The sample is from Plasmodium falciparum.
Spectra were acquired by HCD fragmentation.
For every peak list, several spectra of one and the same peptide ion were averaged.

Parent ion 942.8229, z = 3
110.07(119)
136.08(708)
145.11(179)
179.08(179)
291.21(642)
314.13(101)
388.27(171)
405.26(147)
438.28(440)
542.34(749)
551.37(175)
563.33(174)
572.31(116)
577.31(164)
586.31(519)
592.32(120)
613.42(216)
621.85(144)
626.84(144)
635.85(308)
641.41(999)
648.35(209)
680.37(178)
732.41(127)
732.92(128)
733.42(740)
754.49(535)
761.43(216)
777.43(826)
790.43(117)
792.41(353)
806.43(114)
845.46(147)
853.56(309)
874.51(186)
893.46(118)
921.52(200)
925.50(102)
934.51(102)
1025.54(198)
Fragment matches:
y6: 680.37
y7 +P: 777.43
y9 +TF: 1025.54
b6: 845.46
b10²⁺: 586.31
b11²⁺ +V: 635.85
b14²⁺ +PTD: 792.41
b10-H2O²⁺: 577.31
b11-H2O²⁺: 626.84
internal PTD: 314.13
whole tag: 145.11
Interpretation: (+144.10)-ETVSQRPGATVPTDFATFPSSAFLR (probable)
Formula: C124[13C]3H196N33[15N]O39; Theoretical neutral mass: 2825.4470 Da; Share of listed intensity explained: 27%; Residues the ladder does not order: E1-R6, P7-T10, P12-D14, F15-A16, T17-F18, S20-R25